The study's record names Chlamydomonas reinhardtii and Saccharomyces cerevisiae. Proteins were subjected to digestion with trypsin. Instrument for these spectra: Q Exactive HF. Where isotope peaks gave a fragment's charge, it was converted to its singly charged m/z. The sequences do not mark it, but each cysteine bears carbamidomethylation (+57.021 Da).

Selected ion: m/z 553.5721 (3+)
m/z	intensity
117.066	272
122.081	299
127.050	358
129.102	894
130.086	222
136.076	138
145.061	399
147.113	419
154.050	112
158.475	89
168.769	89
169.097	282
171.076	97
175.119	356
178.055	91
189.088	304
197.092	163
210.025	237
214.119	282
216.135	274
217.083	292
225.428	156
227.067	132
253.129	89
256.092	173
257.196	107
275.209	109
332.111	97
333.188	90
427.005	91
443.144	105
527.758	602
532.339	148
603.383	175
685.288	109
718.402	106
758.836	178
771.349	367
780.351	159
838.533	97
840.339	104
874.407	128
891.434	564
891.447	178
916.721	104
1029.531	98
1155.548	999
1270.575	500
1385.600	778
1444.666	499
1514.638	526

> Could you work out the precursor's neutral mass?
It comes to 1657.694 Da, via (m/z − 1.00728) × 3.

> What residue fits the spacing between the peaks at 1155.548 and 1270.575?
A difference of 115.027 is observed; it matches aspartate (D), residue mass 115.027.

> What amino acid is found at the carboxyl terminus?
Arginine, i.e. R.

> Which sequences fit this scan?
GSEDDTYSSSQGNRR
Match probability: 99%

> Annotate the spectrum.
1155.548 y10
1385.600 y12
527.758 y9^2+
891.434 y8
1514.638 y13
1270.575 y11
145.061 b2
127.050 b2-18
175.119 y1
189.088 internal-SE-28
217.083 internal-SE
117.066 a2
256.092 b3-18
136.076 imm. Y
874.407 y8-17
332.111 internal-SED